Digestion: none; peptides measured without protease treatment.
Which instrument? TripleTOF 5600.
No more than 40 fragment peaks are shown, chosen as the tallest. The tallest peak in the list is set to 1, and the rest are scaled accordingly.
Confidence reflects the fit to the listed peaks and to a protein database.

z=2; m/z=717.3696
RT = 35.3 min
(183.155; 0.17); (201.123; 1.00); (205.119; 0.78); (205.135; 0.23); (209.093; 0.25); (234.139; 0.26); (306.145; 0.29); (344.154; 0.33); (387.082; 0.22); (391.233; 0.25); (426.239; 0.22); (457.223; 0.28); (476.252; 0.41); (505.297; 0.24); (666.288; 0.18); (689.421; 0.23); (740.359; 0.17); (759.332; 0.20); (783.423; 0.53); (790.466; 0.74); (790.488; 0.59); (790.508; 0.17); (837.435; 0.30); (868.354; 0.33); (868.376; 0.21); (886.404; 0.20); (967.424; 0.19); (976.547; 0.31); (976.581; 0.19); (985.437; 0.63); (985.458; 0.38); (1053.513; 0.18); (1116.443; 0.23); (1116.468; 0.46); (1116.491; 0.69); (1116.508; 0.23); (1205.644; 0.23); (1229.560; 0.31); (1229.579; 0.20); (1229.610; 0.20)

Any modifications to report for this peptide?
No, none.

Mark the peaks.
201.123 a2
505.297 y5
689.421 y7
790.466 y8
976.547 y9

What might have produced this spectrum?
DLDNWTALISASK, probability 0.99